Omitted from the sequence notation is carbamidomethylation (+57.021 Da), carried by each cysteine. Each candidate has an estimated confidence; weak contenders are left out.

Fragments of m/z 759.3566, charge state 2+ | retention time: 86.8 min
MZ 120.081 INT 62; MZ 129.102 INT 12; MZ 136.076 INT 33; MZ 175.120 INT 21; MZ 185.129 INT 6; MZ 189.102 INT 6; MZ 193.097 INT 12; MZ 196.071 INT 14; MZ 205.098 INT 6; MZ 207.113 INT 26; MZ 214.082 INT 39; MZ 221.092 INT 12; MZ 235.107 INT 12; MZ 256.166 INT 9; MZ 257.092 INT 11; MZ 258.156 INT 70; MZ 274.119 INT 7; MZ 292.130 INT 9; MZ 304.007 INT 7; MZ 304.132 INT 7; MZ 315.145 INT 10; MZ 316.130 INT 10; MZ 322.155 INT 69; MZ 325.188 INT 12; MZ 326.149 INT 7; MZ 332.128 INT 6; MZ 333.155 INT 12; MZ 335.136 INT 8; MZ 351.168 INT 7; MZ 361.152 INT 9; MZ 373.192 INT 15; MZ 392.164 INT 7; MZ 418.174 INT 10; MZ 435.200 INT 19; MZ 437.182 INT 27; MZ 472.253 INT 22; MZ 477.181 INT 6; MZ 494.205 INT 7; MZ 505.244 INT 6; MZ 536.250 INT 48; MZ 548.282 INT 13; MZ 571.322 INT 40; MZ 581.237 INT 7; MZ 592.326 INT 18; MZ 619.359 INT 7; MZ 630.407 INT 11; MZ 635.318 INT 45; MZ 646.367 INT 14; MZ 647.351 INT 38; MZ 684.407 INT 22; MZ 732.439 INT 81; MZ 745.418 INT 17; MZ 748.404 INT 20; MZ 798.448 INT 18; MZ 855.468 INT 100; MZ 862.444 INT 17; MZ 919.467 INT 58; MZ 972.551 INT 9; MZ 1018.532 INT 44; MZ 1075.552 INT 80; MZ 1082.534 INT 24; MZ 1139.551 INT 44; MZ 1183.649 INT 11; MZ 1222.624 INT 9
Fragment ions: y8-64 855.468, y10-64 1075.552, y2-64 258.156, y2 322.155, Imm-F 120.081, y8 919.467, y4 536.250, y5 635.318, y9-64 1018.532, y10 1139.551, y5-64 571.322, b3-18 214.082, Imm-Y 136.076, y3 437.182, y9 1082.534, y4-64 472.253, y6-64 684.407, y1 175.120, y6 748.404, y7-64 798.448, y7 862.444, b5-18 418.174, internal SFG 292.130, b4-18 361.152, y11-64 1222.624, internal YGN 335.136, internal SFG-18 274.119, b6-18 581.237
Assignment: GSSFGYGNLVVDM(+15.99)R (0.99)
PTMs: oxidation on M13
Formula: C65H100N18O22S
Calculated monoisotopic mass: 1516.6980 Da
Explained intensity: 67%
Protein: 2-dehydro-3-deoxyphosphooctonate aldolase (kdsA, A0AAI8QG81)
Protein positions: 165-178
Protein's organism: Helicobacter cinaedi
Measured neutral mass: 1516.699 Da
Order taken from the database: G1-F4

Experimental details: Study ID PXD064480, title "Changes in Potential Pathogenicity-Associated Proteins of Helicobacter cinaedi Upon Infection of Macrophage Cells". Organism: Helicobacter cinaedi CCUG 18818 = ATCC BAA-847. Sample details: strain: ATCC BAA-847. Peptides were produced with trypsin as the protease. The data come from Q Exactive HF.